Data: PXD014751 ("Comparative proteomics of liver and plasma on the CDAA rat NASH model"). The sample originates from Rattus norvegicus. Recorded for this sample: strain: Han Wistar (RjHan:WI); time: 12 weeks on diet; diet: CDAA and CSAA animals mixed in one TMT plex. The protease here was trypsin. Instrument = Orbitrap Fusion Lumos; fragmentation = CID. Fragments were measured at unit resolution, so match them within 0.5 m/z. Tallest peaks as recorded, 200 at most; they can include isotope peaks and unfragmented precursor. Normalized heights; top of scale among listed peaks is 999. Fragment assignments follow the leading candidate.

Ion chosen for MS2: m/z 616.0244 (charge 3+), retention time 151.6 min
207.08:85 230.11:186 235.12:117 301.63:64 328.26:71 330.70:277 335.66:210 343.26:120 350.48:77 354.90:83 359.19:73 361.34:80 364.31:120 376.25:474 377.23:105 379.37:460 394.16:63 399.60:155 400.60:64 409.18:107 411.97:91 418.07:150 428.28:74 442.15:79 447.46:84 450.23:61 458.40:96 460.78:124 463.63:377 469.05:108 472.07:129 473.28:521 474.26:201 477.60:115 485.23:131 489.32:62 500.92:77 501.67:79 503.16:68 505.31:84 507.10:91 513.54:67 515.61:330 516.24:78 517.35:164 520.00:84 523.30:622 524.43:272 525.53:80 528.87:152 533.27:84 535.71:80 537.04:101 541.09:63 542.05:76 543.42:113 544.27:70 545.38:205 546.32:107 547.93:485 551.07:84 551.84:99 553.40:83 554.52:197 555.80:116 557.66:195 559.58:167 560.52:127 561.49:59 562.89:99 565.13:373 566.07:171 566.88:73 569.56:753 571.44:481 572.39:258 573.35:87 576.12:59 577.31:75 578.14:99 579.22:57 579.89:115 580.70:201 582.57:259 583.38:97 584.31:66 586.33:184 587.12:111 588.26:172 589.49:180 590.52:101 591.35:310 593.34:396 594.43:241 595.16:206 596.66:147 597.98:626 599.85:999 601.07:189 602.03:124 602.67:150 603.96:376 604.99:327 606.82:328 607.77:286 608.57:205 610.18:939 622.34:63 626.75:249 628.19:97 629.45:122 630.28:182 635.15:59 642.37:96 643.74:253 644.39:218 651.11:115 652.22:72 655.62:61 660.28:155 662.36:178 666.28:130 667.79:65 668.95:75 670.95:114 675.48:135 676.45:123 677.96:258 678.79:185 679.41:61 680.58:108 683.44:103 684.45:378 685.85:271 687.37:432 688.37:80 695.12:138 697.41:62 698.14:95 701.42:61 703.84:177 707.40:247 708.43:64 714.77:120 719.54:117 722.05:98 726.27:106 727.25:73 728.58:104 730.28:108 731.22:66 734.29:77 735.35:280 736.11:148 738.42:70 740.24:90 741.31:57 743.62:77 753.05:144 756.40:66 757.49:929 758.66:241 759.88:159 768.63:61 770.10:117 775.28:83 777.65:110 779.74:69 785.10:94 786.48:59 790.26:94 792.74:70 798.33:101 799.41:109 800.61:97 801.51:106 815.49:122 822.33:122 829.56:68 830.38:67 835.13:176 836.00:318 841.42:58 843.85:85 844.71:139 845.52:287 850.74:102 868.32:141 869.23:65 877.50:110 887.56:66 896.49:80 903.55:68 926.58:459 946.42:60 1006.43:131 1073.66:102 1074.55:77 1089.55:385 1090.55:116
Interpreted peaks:
mz,ion
376.25,y1 +K(+229.16)
523.30,y2 +F
757.49,y4 +PH
379.37,y4++
460.78,y5++ +Y
695.12,y9++
571.44,b3 +(+229.16)-VEI
684.45,b4 +L
926.58,b6 +NQ
1089.55,b7 +Y
545.38,b7++
662.36,b9++ +PH
505.31,y2-H2O
642.37,y3-H2O
553.40,b3-H2O
543.42,a3
463.63,y9+++ or b6++
610.18,parent-H2O+++
377.23,y1 isotope
524.43,y2 isotope
758.66,y4 isotope
1090.55,b7 isotope
First choice: (+229.16)-VEILNQYPHFK(+229.16) 99%
Theoretical neutral mass: 1845.0554 Da
Intensity explained: 22%
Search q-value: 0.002
Observed mass: 1845.051 Da
Peptide ends: one end was not made by the enzyme